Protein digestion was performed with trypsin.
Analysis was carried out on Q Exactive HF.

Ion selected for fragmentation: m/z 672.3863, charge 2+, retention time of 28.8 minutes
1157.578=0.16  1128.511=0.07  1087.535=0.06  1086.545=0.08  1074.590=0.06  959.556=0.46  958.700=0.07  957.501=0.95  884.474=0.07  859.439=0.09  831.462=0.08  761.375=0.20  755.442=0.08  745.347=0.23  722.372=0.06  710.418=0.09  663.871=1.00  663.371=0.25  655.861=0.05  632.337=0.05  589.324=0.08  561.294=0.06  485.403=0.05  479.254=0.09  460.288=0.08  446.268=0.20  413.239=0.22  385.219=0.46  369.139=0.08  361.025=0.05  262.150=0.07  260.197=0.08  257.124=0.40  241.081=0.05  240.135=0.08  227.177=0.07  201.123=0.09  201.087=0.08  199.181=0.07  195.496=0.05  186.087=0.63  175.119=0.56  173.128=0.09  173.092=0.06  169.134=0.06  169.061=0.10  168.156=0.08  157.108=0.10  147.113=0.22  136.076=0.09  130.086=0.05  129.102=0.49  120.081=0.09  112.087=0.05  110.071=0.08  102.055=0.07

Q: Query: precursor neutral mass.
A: The m/z less the proton mass (1.00728), all multiplied by 2, is 1342.758 Da.

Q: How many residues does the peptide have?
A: It has 11 residues.

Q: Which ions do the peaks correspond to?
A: 102.055 imm E, 112.087 imm R-NH3, 157.108 y1-H2O, 175.119 y1, 385.219 b3, 460.288 y4, 589.324 y5, 663.371 parent-H2O²⁺, 663.871 parent-NH3²⁺, 755.442 b6, 831.462 y7, 884.474 b7, 959.556 y8, 1074.590 y9

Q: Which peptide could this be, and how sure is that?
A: RLDKLEEAITR, secure

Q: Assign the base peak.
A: The ion observed at m/z 663.871 is parent-NH3²⁺. It represents the whole peptide after loss of ammonia.

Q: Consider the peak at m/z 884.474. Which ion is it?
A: The m/z 884.474 peak is b7, meaning the first 7 residues (RLDKLEE), charge 1+.

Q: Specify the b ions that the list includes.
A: b3, b6 and b7.